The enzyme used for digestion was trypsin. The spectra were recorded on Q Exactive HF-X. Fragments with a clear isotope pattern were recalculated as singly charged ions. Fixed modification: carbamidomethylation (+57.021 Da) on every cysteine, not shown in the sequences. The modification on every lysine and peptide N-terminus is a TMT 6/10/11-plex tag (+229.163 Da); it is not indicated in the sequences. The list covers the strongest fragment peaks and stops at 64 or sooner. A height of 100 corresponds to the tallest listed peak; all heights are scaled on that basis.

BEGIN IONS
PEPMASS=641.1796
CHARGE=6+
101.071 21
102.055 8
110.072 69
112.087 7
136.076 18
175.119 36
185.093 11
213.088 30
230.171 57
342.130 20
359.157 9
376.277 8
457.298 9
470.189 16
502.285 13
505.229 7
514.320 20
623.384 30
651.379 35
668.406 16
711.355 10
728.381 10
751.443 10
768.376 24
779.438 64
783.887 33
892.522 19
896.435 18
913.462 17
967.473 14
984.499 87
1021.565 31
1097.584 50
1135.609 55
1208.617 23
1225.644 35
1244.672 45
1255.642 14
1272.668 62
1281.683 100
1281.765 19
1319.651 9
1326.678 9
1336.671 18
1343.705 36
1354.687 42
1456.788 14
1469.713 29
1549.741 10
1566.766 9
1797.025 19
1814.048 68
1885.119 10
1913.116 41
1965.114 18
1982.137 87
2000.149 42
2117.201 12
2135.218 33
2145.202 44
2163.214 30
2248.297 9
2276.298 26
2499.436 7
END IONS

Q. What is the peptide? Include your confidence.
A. LNGHQLENHALKVSYIPDEQIAQGPENGRR
Confidence in the match: confident, 99%

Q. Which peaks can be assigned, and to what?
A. 101.071 is immonium Q; 102.055 is immonium E; 110.072 is immonium H; 112.087 is immonium R-NH3; 136.076 is immonium Y; 175.119 is y1; 185.093 is internal-PD-CO; 213.088 is internal-PD; 230.171 is whole tag; 342.130 is internal-PDE; 457.298 is b2; 470.189 is internal-PDEQ; 502.285 is y4; 514.320 is b3; 623.384 is a4; 651.379 is b4; 711.355 is y6-NH3; 728.381 is y6; 751.443 is a5; 768.376 is y7-NH3; 779.438 is b5; 783.887 is y14++; 892.522 is b6; 896.435 is y8-NH3; 913.462 is y8; 967.473 is y9-NH3; 984.499 is y9; 1021.565 is b7; 1097.584 is y10; 1135.609 is b8; 1208.617 is y11-NH3; 1225.644 is y11; 1244.672 is a9; 1255.642 is b9-NH3; 1272.668 is b9; 1326.678 is b10-NH3; 1336.671 is y12-H2O; 1343.705 is b10; 1354.687 is y12; 1456.788 is b11; 1469.713 is y13; 1549.741 is y14-NH3; 1566.766 is y14; 1797.025 is b12-NH3; 1814.048 is b12; 1885.119 is a13; 1913.116 is b13; 1982.137 is b14-H2O; 2000.149 is b14; 2135.218 is a15; 2145.202 is b15-H2O; 2163.214 is b15; 2248.297 is a16; 2276.298 is b16

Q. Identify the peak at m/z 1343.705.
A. Identity of m/z 1343.705: b10 - the first 10 residues (LNGHQLENHA), charge 1+.